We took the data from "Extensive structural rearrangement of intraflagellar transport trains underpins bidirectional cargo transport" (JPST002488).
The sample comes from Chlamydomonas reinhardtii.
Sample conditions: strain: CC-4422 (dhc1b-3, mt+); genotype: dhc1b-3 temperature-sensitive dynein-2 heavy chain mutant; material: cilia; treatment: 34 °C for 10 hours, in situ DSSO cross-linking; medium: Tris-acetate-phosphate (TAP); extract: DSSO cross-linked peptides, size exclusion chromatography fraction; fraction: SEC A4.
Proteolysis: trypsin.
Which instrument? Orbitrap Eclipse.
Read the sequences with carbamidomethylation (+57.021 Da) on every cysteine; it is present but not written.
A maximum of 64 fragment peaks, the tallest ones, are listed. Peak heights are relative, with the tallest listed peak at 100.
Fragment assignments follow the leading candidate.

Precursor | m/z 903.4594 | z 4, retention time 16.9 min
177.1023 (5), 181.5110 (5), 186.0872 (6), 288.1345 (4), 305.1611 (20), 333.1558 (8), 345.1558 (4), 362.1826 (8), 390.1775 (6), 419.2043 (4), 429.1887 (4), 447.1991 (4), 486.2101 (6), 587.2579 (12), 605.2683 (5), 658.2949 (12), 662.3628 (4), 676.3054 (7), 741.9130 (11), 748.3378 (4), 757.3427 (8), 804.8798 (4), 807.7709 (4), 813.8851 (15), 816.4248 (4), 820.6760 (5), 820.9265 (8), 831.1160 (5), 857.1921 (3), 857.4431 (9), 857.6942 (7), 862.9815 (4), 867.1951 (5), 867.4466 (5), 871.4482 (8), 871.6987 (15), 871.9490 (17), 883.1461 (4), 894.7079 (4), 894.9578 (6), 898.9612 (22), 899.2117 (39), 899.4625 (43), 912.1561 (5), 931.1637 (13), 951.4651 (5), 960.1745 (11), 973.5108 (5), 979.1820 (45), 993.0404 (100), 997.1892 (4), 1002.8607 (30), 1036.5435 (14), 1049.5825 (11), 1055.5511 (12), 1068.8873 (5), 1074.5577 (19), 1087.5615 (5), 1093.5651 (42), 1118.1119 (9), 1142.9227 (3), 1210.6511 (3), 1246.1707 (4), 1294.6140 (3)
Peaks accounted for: 741.9130 y14(2+), 862.9815 y17(2+), 993.0404 y19(2+), 662.3628 y19(3+), 1049.5825 y20(2+), 1118.1119 y21(2+), 1210.6511 y23(2+), 1246.1707 y24(2+), 831.1160 y24(3+), 883.1461 y26(3+), 912.1561 y27(3+), 931.1637 y28(3+), 960.1745 y29(3+), 979.1820 y30(3+), 1002.8607 y31(3+), 1036.5435 y32(3+), 1055.5511 y33(3+), 1074.5577 y34(3+), 1093.5651 y35(3+), 857.1921 y36(4+), 871.4482 y37(4+), 186.0872 b3, 333.1558 b4, 390.1775 b5, 447.1991 b6, 605.2683 b8, 676.3054 b9, 757.3427 b19(2+), 813.8851 b20(2+), 429.1887 b6-H2O, 486.2101 b7-H2O, 587.2579 b8-H2O, 658.2949 b9-H2O, 748.3378 b19-H2O(2+), 804.8798 b20-H2O(2+), 305.1611 a4, 362.1826 a5, 419.2043 a6, 898.9612 p-H2O(4+), 899.2117 p-NH3(4+), 857.4431 y36(4+) 13C, 857.6942 y36(4+) 13C2, 871.6987 y37(4+) 13C, 871.9490 y37(4+) 13C2, 899.4625 p-NH3(4+) 13C
Assignment: GAGFGGGTAGSGSGVANAHLPYGGKPPRPQSAAFVAVSR
Certainty: probable, 90%
Precursor mass error: -2.9 ppm
Explained intensity: 88%
Neutral mass: 3609.808 Da
Order not fixed by the main ion series: G1-A2, G14-V15, N17-A18, P21-Y22, G23-K25, P26-R39